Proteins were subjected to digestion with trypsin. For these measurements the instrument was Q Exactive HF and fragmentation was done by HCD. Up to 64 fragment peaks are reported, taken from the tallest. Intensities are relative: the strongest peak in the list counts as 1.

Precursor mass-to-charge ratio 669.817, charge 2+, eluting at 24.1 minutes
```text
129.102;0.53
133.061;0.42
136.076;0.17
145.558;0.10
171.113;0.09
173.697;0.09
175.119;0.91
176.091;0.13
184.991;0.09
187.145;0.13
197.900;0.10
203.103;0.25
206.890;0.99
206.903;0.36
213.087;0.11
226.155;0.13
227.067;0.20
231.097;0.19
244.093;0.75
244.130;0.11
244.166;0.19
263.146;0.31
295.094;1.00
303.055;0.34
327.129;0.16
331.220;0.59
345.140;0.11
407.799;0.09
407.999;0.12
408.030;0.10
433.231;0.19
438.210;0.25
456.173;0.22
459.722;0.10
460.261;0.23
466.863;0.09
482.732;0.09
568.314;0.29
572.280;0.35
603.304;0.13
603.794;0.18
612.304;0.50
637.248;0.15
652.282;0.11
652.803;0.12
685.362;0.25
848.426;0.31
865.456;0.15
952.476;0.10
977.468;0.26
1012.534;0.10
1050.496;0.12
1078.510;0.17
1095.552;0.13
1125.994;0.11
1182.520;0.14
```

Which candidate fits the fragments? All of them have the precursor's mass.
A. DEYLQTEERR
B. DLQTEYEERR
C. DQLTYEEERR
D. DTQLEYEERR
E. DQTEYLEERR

Answer: E

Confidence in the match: probable
Explained peaks:
mz,ion
136.08,Imm-Y
175.12,y1
203.10,int. TE-CO
213.09,int. TE-H2O
227.07,b2-NH3
231.10,int. TE
244.09,b2
327.13,b3-H2O
331.22,y2
345.14,b3
433.23,y6^2+
456.17,b4-H2O
460.26,y3
572.28,y4-NH3
603.30,y9-H2O^2+
603.79,y9-NH3^2+
612.30,y9^2+
637.25,b5
685.36,y5-NH3
848.43,y6-NH3
865.46,y6
977.47,y7-NH3
1078.51,y8-NH3
1095.55,y8